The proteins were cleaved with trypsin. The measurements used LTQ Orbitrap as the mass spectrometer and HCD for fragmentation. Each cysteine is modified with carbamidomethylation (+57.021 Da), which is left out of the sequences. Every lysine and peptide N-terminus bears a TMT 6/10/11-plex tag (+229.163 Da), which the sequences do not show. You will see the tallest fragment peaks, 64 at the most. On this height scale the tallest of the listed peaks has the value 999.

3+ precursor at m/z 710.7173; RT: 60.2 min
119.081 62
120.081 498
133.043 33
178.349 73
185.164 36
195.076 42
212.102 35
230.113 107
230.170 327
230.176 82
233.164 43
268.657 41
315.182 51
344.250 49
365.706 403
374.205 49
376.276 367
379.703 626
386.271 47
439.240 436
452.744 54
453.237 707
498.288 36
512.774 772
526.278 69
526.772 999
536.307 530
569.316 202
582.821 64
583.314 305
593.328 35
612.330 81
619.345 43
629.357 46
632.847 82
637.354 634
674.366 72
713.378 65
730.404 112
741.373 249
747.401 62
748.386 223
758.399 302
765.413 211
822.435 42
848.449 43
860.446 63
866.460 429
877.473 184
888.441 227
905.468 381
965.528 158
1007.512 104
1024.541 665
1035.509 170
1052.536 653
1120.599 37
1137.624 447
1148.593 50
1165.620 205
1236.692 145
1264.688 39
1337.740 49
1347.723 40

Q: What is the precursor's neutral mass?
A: By the relation M = (m/z − 1.00728) × 3, M is 2129.130 Da.

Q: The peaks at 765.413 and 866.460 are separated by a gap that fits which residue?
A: A residue mass of 101.048, that of threonine (T), matches the observed gap of 101.047.

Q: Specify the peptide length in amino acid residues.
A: 13 residues long.

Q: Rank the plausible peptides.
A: RENEFFIVTQTCK (almost certain)

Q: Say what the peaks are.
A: y1+ = 376.276; y2+ = 536.307; y2++ = 268.657; y3+ = 637.354; y4+ = 765.413; y5+ = 866.460; y6+ = 965.528; b1+ = 386.271; b3+ = 629.357; b3++ = 315.182; b4+ = 758.399; b4++ = 379.703; b5+ = 905.468; b5++ = 453.237; b6+ = 1052.536; b6++ = 526.772; b7+ = 1165.620; b7++ = 583.314; b8+ = 1264.688; b8++ = 632.847; b10++ = 747.401; y3-H2O+ = 619.345; y4-NH3+ = 748.386; y4-H2O++ = 374.205; y5-H2O+ = 848.449; b2-NH3+ = 498.288; b3-NH3+ = 612.330; b4-NH3+ = 741.373; b5-NH3+ = 888.441; b6-NH3+ = 1035.509; b7-NH3+ = 1148.593; b9-H2O+ = 1347.723; b9-H2O++ = 674.366; a4+ = 730.404; a5+ = 877.473; a6+ = 1024.541; a7+ = 1137.624; a8+ = 1236.692; int. TQ-H2O = 212.102; int. TQ = 230.113; imm. F = 120.081; imm. C(cam) = 133.043; tag ion = 230.170

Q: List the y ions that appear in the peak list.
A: y1, y2, y3, y4, y5 and y6.

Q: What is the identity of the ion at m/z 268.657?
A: m/z 268.657 is labelled y2++, which refers to the last 2 residues (CK), charge 2+.